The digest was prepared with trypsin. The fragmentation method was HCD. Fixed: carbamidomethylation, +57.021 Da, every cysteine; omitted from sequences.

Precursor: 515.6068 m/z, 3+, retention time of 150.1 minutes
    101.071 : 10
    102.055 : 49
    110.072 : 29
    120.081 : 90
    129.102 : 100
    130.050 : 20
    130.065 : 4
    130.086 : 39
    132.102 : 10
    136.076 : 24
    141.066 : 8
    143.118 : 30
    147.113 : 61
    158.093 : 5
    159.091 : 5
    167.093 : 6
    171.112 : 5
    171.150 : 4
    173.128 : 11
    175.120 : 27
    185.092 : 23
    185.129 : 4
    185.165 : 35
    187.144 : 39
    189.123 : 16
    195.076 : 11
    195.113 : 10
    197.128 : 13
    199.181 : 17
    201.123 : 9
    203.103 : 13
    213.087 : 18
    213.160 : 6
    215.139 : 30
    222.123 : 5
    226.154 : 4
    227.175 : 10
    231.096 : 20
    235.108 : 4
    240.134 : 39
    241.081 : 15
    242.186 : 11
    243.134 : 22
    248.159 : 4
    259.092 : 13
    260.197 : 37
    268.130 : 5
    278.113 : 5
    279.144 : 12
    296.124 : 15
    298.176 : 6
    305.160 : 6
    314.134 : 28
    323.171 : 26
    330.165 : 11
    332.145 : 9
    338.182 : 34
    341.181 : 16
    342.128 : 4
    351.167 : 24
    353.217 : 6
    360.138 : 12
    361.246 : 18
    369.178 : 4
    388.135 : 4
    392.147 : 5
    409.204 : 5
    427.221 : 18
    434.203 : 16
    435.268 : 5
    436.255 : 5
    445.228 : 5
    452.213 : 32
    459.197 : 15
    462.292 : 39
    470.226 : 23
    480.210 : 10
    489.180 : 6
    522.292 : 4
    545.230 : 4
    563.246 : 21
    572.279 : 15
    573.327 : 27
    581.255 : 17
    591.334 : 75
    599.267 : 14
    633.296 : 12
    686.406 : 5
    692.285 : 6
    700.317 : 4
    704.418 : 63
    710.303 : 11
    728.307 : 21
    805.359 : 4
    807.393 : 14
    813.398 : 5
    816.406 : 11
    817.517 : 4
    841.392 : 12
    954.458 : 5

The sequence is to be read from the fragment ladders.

The precursor's neutral mass is 1543.799 Da, given m/z 515.6068 and charge 3+.

y series, reading in from the C-terminus, initial value water plus a proton (19.018):
y1 147.113: +128.095 = K
y2 260.197: +113.084 = L/I
y3 361.246: +101.049 = T
y4 462.292: +101.046 = T
y5 591.334: +129.042 = E
y6 704.418: +113.084 = L/I
Between the last y ion and the whole peptide (MH+): 840.39 = an unresolved gap

b series from the N-terminal end, starting value H+ (1.007):
b(n) 240.134: +239.127 = an unresolved gap
b(n) 341.181: +101.047 = T
b(n) 470.226: +129.045 = E
b(n) 599.267: +129.041 = E
b(n) 728.307: +129.040 = E
b(n) 841.392: +113.085 = L/I

What the steps support is <gap 239.127>TEEELLETTLK; they leave the rest open. Leu and Ile weigh the same, so both are written L.

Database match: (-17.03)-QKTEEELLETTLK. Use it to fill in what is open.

(-17.03)-QK accounts for the 239.127 gap (calc. 239.127).
Whole peptide: calculated 1543.798 Da, measured 1543.799.

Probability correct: 0.99
Marked peaks:
  101.071 immonium Q
  102.055 immonium E
  129.102 y1-H2O
  130.086 y1-NH3
  147.113 y1
  222.123 b2-H2O
  240.134 b2
  242.186 y2-H2O
  260.197 y2
  314.134 int(ETT-H2O)
  323.171 b3-H2O
  332.145 int(ETT)
  341.181 b3
  342.128 int(TEE-H2O)
  360.138 int(TEE)
  361.246 y3
  388.135 int(EEE)
  445.228 int(LETT)
  452.213 b4-H2O
  462.292 y4
  470.226 b4
  489.180 int(TEEE)
  573.327 y5-H2O
  581.255 b5-H2O
  591.334 y5
  599.267 b5
  686.406 y6-H2O
  700.317 a6
  704.418 y6
  710.303 b6-H2O
  728.307 b6
  813.398 a7
  841.392 b7